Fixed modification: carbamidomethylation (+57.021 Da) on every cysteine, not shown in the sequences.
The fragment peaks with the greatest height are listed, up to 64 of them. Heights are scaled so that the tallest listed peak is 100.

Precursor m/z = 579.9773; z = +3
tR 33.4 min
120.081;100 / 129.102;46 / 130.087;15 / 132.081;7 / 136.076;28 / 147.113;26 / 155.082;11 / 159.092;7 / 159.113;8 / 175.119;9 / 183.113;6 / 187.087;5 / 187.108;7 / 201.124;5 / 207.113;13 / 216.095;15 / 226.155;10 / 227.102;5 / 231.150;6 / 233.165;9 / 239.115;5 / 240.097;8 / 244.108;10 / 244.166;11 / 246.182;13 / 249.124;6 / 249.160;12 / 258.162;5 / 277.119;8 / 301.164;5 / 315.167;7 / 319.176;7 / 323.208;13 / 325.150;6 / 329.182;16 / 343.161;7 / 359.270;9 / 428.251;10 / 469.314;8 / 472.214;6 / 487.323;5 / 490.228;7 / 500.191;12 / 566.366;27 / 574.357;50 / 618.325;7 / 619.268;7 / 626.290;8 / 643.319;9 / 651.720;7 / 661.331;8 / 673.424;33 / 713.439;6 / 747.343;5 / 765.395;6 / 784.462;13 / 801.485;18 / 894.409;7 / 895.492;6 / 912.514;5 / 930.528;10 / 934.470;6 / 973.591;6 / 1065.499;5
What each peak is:
120.081,F immonium
129.102,y1-H2O
130.087,y1-NH3
147.113,y1
159.113,int. VS-CO
187.108,int. VS
244.166,y4²⁺
246.182,y2
249.124,int. TF
277.119,int. FE
301.164,b2-H2O
315.167,int. QVS
319.176,b2
329.182,int. SQL
343.161,int. PSGT
359.270,y3
428.251,int. VSQL
469.314,y4-H2O
487.323,y4
490.228,int. PSGTF
574.357,y5
643.319,b6-H2O
661.331,b6
673.424,y6
784.462,y7-NH3
801.485,y7
912.514,y8-H2O
930.528,y8
1065.499,b9
Potential peptides:
  [Carbamyl]-KFPSGTFEQVSQLVK, probability 80%
  K[Carbamyl]FPSGTFEQVSQLVK, probability 5%
Source protein: Vitamin D-binding protein (GC, P02774)
Position in protein: 51-65
Precursor neutral mass: 1736.910 Da

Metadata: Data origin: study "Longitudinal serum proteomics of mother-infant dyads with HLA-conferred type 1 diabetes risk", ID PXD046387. This sample is of Homo sapiens origin. The enzyme used for digestion was trypsin. Measured on Q Exactive HF (HCD).